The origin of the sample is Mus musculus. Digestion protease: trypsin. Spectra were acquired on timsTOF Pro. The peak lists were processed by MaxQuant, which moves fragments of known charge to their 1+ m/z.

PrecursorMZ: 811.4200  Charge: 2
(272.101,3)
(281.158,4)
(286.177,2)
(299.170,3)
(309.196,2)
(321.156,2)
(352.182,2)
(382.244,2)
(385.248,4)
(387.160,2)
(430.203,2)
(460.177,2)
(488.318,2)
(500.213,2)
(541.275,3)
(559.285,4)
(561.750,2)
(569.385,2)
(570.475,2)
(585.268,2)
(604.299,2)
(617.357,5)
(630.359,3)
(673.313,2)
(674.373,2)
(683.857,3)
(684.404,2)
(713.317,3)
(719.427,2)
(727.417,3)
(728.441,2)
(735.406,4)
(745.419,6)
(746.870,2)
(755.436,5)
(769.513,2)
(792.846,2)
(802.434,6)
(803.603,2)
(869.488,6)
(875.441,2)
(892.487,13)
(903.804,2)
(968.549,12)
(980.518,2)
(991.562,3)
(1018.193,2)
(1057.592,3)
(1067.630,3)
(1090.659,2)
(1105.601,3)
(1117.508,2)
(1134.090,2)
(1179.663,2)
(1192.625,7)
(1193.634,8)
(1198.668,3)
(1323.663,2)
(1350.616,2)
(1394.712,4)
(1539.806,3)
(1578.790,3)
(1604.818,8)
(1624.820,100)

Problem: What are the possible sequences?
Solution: QVAMSNVFQEVTLR
Est. probability: 99%

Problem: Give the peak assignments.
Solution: 488.318 [y4], 617.357 [y5], 745.419 [y6], 892.487 [y7], 991.562 [y8], 1105.601 [y9], 1192.625 [y10], 1323.663 [y11], 1394.712 [y12], 299.170 [b3], 727.417 [y6-H2O], 281.158 [b3-H2O], 500.213 [b5-NH3], 713.317 [b7-NH3], 1117.508 [b10-NH3], 1193.634 [y10 13C]

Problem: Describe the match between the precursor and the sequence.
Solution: A theoretical m/z of 811.4220 puts the error at -2.4 ppm.

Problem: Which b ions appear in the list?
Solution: b3.

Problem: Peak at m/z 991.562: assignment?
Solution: The peak at m/z 991.562 is y8: the last 8 residues (VFQEVTLR), charge 1+.

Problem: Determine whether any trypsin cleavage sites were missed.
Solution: No.